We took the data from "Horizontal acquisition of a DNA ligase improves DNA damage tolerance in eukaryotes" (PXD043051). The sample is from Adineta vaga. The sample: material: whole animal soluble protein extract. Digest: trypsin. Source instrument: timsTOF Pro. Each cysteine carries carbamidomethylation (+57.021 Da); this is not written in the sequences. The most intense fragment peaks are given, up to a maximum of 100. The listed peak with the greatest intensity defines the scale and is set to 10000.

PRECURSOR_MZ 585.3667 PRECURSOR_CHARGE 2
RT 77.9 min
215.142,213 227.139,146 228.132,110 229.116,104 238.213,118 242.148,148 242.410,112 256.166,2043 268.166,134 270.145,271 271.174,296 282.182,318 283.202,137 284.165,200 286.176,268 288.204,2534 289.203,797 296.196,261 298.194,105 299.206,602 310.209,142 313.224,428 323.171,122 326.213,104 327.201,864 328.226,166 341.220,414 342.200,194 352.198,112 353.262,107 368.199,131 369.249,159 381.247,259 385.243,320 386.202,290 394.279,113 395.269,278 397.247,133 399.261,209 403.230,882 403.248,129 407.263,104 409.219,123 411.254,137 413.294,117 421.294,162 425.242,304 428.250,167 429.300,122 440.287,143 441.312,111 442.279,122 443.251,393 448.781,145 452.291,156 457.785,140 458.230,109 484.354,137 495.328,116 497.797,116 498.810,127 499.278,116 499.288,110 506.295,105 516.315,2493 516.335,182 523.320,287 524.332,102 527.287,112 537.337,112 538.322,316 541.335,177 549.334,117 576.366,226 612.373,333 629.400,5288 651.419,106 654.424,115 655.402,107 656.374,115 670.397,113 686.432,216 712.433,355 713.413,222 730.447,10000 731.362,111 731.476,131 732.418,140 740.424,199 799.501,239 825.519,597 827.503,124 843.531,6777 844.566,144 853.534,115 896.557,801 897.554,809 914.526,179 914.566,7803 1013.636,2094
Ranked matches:
- GVVALTLIDLR [99%]
Modifications: none | Elemental formula: C53H96N14O15 | Mass error: +0.8 ppm | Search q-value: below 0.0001 | Observed mass: 1168.719 Da | Order taken from the database: G1-V2, L10-R11
Fragment assignments: 288.20 (y2), 403.23 (y3), 516.32 (y4), 629.40 (y5), 730.45 (y6), 843.53 (y7), 914.57 (y8), 457.79 (y8^2), 1013.64 (y9), 256.17 (b3), 327.20 (b4), 440.29 (b5), 541.34 (b6), 654.42 (b7), 271.17 (y2-NH3), 386.20 (y3-NH3), 499.29 (y4-NH3), 612.37 (y5-NH3), 712.43 (y6-H2O), 713.41 (y6-NH3), 825.52 (y7-H2O), 896.56 (y8-H2O), 448.78 (y8-H2O^2), 498.81 (y9-NH3^2), 523.32 (b6-H2O), 299.21 (a4), 576.37 (precursor-H2O^2), 229.12 (internal ID), 268.17 (internal ALT-H2O), 286.18 (internal ALT), 342.20 (internal LID), 385.24 (internal VALT), 399.26 (internal ALTL), 443.25 (internal TLID), 897.55 (y8-H2O 13C)